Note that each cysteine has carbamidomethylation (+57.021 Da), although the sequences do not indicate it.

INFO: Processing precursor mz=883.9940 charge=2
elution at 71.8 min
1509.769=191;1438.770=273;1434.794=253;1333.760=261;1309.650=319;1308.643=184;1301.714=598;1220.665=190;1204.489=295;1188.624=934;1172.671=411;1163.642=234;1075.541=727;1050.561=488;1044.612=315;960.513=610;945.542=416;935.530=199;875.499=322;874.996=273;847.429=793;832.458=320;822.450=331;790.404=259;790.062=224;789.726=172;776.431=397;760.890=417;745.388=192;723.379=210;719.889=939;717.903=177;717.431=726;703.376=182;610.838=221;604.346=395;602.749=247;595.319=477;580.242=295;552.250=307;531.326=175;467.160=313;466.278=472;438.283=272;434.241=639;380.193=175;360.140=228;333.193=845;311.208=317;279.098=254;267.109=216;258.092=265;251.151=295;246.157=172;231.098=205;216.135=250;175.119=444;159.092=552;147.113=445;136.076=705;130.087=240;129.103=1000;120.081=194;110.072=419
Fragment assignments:
ion	m/z
y1+	147.113
y2+	333.193
y3+	434.241
y5+	604.346
y6+	717.431
y7+	832.458
y8+	945.542
y9+	1044.612
y10+	1172.671
y11+	1301.714
y12+	1438.770
y12++	719.889
y13++	776.431
b2+	216.135
b4+	466.278
b5+	595.319
b6+	723.379
b7+	822.450
b8+	935.530
b9+	1050.561
b10+	1163.642
b11+	1220.665
b11++	610.838
b12+	1333.760
b13+	1434.794
b13++	717.903
y1-H2O+	129.103
y1-NH3+	130.087
b3-H2O+	311.208
a4+	438.283
precursor-H2O++	874.996
internal LH	251.151
internal HE	267.109
internal LHE	380.193
imm. H	110.072
imm. W	159.092
precursor-H2O++ isotope	875.499
Sequence: SKLHEQVLDLGLTWK
ID confidence: high
Also possible: none
Modifications: none
Elemental formula: C81H131N21O23
Calculated mass: 1765.9727 Da
Precursor error: +0.4 ppm
Bonds covered: 13 of 14
Organism: Homo sapiens
Stretches of unproven order: S1-K2

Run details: Source organism: Homo sapiens. Proteins were digested with trypsin. Dissociation method: HCD.